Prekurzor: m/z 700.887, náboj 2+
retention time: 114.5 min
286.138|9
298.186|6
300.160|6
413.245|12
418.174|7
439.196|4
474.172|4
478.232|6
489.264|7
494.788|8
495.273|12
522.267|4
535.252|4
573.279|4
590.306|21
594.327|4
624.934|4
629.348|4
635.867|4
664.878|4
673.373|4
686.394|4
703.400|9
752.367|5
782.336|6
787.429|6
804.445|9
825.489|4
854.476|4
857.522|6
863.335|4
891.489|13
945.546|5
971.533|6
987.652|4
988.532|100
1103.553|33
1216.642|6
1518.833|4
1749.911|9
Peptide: LAIDPSTITWQR (prob. 99%)
Elemental formula: C63H101N17O19
Theoretical neutral mass: 1399.7460 Da
Bond coverage: 8 of 11
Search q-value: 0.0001
Source protein: Monofunctional C1-tetrahydrofolate synthase, mitochondrial (mthfd1l.L, A0A974CUW0)
Position in protein: 546-557
Organism: Xenopus laevis
Residues the ladder does not order: L1-A2, W10-R12
Fragment assignments:
286.138|9 unassigned
298.186|6 unassigned
300.160|6 AID internal
413.245|12 b4
418.174|7 unassigned
439.196|4 unassigned
474.172|4 unassigned
478.232|6 unassigned
489.264|7 y3
494.788|8 unassigned
495.273|12 unassigned
522.267|4 unassigned
535.252|4 unassigned
573.279|4 y4-NH3
590.306|21 y4
594.327|4 unassigned
624.934|4 unassigned
629.348|4 unassigned
635.867|4 unassigned
664.878|4 unassigned
673.373|4 unassigned
686.394|4 unassigned
703.400|9 y5
752.367|5 unassigned
782.336|6 unassigned
787.429|6 y6-NH3
804.445|9 y6
825.489|4 unassigned
854.476|4 unassigned
857.522|6 unassigned
863.335|4 unassigned
891.489|13 y7
945.546|5 unassigned
971.533|6 unassigned
987.652|4 unassigned
988.532|100 y8
1103.553|33 y9
1216.642|6 y10
1518.833|4 unassigned
1749.911|9 unassigned

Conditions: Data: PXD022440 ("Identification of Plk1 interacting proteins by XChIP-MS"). Organism: Xenopus laevis. The sample: material: chromatin immunoprecipitate from sperm nuclei replicated in egg extract; extract: formaldehyde cross-linked chromatin immunoprecipitation, in-gel tryptic digest. Proteolytic enzyme: trypsin. Instrument for these spectra: TripleTOF 4600.